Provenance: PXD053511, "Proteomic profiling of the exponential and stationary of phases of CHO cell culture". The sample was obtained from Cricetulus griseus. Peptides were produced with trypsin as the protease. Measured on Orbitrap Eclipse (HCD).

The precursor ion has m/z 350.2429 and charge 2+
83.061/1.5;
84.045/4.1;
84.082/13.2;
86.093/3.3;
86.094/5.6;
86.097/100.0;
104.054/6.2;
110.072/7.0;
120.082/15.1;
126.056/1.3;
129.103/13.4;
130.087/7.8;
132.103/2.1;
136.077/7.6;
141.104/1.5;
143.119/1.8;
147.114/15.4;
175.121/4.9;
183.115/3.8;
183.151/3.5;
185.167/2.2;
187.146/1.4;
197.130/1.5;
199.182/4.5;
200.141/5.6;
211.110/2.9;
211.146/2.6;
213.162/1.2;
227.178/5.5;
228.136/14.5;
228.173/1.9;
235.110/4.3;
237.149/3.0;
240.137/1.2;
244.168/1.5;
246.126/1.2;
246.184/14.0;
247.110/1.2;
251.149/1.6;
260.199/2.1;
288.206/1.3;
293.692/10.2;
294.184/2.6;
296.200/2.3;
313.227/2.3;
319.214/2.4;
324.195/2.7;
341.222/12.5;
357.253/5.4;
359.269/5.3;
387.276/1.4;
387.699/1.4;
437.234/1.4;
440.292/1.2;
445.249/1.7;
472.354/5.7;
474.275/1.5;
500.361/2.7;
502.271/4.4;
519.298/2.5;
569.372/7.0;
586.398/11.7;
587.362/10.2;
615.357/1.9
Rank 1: LGGIVLK, 0.95
Modifications: none | Formula: C33H62N8O8 | Mass error: +3.1 ppm | Intensity explained: 56% | Source protein: Sacsin (Sacs, A0A8C2N2I9) | Position in protein: 853-859 | Stretches of unproven order: none
Peak labels: 147.11: y1; 260.20: y2; 359.27: y3; 472.35: y4; 586.40: y6; 228.14: b3; 341.22: b4; 440.29: b5; 129.10: y1-H2O; 130.09: y1-NH3; 569.37: y6-NH3; 143.12: a2; 200.14: a3; 313.23: a4; 185.17: int. IV-CO; 213.16: int. IV; 84.08: imm. K-NH3; 86.10: imm. L/I